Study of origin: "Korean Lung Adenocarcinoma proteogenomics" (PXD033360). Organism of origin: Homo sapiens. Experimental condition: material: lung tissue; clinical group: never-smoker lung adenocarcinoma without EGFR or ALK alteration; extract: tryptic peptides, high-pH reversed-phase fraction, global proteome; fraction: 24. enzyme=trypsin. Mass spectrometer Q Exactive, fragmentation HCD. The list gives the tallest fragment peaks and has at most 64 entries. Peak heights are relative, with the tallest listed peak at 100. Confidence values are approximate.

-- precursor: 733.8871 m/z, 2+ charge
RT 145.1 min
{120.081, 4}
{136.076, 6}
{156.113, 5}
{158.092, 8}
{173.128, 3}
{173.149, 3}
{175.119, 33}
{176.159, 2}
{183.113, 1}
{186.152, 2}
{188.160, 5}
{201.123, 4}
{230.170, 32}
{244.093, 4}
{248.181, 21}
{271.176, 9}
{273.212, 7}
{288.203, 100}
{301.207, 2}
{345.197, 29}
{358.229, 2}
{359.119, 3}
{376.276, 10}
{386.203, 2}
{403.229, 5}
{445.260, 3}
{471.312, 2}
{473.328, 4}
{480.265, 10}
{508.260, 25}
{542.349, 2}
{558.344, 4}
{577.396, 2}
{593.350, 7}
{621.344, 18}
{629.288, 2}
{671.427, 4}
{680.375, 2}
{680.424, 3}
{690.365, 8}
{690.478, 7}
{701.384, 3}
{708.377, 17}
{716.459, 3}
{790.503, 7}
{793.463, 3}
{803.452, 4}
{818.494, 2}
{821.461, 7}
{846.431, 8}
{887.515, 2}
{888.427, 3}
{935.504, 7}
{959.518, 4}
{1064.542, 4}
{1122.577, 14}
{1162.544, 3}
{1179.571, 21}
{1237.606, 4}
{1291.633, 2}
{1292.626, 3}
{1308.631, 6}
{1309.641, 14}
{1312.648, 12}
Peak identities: {"175.119": "y1", "288.203": "y2", "403.229": "y3", "846.431": "y7", "959.518": "y8", "480.265": "y8^2", "1122.577": "y9", "345.197": "b1", "508.260": "b2", "621.344": "b3", "708.377": "b4", "821.461": "b5", "935.504": "b6", "1064.542": "b7", "1179.571": "b8", "158.092": "y1-17", "271.176": "y2-17", "386.203": "y3-17", "629.288": "y5-17", "690.365": "b4-18", "803.452": "b5-18", "1162.544": "b8-17", "593.350": "a3", "793.463": "a5", "173.128": "internal-IS-28", "183.113": "internal-IS-18", "201.123": "internal-IS", "244.093": "internal-NE", "359.119": "internal-NED", "136.076": "imm. Y", "230.170": "tag ion"}
Assignment: (tmt)-DYISLNEDLR 0.99
Modified residues: a TMT 6/10/11-plex tag on the N-terminus | Formula: C61[13C]4H104N15[15N]O22 | Intensity explained: 72% | Bonds covered: 9 of 9 | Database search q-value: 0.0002 | Protein's organism: Homo sapiens | Neutral mass: 1465.760 Da